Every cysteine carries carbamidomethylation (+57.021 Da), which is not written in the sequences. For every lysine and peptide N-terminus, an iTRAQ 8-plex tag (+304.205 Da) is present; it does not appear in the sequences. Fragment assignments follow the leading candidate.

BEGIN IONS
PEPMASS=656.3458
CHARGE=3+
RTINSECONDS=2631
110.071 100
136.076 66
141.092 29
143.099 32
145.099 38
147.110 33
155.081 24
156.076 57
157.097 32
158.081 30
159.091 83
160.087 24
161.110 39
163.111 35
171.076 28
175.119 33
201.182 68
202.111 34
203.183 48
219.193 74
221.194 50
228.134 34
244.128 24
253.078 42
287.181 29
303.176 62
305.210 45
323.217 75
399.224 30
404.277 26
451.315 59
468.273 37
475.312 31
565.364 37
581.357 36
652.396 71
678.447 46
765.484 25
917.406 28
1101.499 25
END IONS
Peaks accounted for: 652.40 b3, 136.08 imm(Y), 303.18 y2, 305.21 tag ion, 468.27 b1, 581.36 b2, 175.12 y1, 399.22 internal LTPS, 917.41 y8, 765.48 b4, 1101.50 y10
Proposed peptide: YLALTPSPAMEADQR (99%)
Modifications: only the fixed ones | Chemical formula: C79[13C]7H139N22[15N]O27S | Calculated mass: 1966.0137 Da | Precursor error: +1.0 ppm | Matched intensity: 27% | Bond coverage: 8 of 14 | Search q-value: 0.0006 | Residues whose order the peaks leave open: P6-S7, P8-D13

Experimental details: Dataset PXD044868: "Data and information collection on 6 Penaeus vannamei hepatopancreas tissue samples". The sample analysed here came from Penaeus vannamei. Sample details: material: hepatopancreas; treatment: white spot syndrome virus infection; time: 12 h post infection. Protease used: trypsin. MS/MS acquired on Q Exactive HF.